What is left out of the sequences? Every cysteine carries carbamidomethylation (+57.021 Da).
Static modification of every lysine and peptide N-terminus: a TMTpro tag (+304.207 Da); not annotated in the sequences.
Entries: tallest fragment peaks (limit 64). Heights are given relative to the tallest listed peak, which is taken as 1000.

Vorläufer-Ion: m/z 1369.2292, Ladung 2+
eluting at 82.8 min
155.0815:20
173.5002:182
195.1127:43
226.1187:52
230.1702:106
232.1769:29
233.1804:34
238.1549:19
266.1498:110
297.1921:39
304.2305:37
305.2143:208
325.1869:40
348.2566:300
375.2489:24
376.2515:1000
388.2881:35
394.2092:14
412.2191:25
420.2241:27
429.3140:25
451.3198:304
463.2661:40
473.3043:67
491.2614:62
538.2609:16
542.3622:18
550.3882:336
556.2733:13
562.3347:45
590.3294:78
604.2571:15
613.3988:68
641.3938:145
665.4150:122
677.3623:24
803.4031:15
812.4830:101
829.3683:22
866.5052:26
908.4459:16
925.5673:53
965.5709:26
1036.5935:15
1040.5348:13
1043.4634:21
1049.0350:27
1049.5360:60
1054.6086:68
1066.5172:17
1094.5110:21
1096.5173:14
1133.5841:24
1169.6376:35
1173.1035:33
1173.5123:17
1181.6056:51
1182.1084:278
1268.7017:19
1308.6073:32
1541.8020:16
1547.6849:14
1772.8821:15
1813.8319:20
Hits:
1. APPAPGAVSGSSGEVDELFDVK | confident
Formula: C109[13C]14H195N25[15N]4O40; Theoretical neutral mass: 2736.4467 Da; Matched intensity: 73%; Backbone bonds with an ion: 14 of 21; Measured neutral mass: 2736.444 Da
Peak assignments:
376.2515	b1
550.3882	y2
451.3198	y1
348.2566	a1
305.2143	intact tag
641.3938	b4
665.4150	y3
266.1498	int. PPA
812.4830	y4
613.3988	a4
1054.6086	y6
473.3043	b2
491.2614	int. PPAPGA
1049.5360	y18 2+ isotope
925.5673	y5
226.1187	int. APG
1181.6056	y21 2+
195.1127	int. PP
325.1869	int. PGAV
1169.6376	y7
1173.1035	y21-NH3 2+
420.2241	int. PPAPG
1049.0350	y18 2+
965.5709	b8
866.5052	b7
412.2191	int. PGAVS
155.0815	int. PG
1268.7017	y8
542.3622	a3
1541.8020	y11
1036.5935	y6-H2O
1772.8821	y14
394.2092	int. PAPGA

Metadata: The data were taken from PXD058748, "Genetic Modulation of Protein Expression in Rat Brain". The sample was prepared from Rattus norvegicus. The sample: material: whole brain. The digest was prepared with trypsin. Instrument used: Orbitrap Fusion. Fragmentation used: HCD.